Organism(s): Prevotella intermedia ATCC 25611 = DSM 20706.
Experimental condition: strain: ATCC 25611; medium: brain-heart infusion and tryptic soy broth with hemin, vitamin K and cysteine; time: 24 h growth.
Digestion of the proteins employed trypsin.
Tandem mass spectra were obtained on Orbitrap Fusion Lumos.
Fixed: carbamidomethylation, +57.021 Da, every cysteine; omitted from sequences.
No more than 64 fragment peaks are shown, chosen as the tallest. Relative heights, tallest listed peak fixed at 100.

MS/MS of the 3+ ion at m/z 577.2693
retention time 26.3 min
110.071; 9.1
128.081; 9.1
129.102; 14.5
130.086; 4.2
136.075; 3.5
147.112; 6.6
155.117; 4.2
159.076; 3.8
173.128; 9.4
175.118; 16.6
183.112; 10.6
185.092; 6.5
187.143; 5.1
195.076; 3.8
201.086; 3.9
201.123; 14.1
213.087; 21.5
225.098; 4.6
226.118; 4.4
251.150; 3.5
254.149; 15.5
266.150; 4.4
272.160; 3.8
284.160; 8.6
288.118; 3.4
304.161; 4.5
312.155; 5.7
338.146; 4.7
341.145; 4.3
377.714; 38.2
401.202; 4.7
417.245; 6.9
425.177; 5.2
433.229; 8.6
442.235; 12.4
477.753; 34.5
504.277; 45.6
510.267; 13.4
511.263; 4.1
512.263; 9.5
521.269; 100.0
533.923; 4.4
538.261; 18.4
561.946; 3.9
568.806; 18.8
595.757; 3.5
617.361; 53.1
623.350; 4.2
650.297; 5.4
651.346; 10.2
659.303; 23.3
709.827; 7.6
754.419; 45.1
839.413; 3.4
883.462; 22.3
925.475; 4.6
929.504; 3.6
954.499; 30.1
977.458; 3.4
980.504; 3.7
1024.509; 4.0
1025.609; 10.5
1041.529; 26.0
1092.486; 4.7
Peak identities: 147.112 y1 +K | 977.458 y7 | 1092.486 y8 +D | 659.303 y10++ +PQ | 709.827 y11++ +T | 213.087 b2 +[Delta:H(2)C(2)]-EG | 312.155 b3 +V | 129.102 y1-H2O | 130.086 y1-NH3 | 650.297 y10-H2O++ | 195.076 b2-H2O | 185.092 a2 | 284.160 a3 | 110.071 imm(H) | 136.075 imm(Y)
Call: [Delta:H(2)C(2)]-EGVTPQDVCDRYHK
Probability correct: 35%
Measured neutral mass: 1728.786 Da